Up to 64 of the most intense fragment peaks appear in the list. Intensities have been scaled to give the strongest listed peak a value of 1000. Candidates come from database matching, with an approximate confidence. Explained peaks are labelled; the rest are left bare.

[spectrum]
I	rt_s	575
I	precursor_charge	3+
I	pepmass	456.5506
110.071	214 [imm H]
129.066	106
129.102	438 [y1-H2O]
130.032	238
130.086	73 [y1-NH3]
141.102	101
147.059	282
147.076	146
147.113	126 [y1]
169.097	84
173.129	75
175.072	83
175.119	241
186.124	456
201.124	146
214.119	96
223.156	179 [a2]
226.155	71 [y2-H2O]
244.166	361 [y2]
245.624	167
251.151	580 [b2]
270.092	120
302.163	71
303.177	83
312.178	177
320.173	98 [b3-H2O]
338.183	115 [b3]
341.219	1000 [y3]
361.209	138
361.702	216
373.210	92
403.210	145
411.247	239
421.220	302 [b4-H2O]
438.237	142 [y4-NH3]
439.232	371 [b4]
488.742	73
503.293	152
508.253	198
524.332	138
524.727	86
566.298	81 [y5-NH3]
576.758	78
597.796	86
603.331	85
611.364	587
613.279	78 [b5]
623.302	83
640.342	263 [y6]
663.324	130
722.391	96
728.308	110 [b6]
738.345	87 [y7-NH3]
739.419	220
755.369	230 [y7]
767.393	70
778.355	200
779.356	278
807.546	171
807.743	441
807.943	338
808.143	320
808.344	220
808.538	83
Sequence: HLSTC[Propionamide]DGQNPPK
Conf.: strong
Modifications: propionamide on C5; Chemical formula: C56H90N18O20S; Precursor error: +0.0 ppm; Intensity explained: 39%; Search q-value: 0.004; Source protein: NF-kappa-B-repressing factor (NKRF, O15226); Taxon: Homo sapiens; Order not shown by the fragments: H1-L2, G7-N9

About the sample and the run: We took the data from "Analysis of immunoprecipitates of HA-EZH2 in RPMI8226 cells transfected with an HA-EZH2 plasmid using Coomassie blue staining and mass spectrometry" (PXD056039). Taxonomy: Homo sapiens. Conditions of this sample: strain: RPMI8226; material: myeloma cell line immunoprecipitate; genotype: transfected with HA-EZH2 plasmid; treatment: anti-HA immunoprecipitation (bait HA-EZH2); extract: anti-HA immunoprecipitate, SDS-PAGE gel band, trypsin digest. Proteolysis: trypsin. For these measurements the instrument was LTQ Orbitrap and fragmentation was done by HCD.